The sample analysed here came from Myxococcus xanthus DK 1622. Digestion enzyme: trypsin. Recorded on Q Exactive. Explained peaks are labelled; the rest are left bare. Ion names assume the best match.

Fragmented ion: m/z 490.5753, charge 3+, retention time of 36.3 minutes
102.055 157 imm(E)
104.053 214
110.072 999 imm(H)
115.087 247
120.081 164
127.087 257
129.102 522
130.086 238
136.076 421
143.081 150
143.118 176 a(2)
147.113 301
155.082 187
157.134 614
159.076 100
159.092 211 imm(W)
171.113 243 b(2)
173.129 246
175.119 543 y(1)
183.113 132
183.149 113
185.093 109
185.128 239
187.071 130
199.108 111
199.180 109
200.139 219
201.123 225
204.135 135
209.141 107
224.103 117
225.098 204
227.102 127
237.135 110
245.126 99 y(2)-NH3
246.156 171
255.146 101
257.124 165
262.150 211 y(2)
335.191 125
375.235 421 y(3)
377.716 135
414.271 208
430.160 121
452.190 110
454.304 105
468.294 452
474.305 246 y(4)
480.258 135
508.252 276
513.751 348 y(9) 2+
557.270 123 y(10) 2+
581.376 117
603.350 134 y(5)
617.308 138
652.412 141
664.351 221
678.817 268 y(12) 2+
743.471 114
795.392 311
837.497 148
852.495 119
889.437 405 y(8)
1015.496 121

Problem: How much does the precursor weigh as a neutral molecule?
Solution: M = (m/z − 1.00728) × 3 = 1468.704 Da.

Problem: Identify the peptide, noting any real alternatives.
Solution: LGWSHGNDEVISR
Posterior probability: 99%

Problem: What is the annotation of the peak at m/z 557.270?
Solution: m/z 557.270 is assigned as y(10) 2+, that is, the last 10 residues (SHGNDEVISR), charge 2+.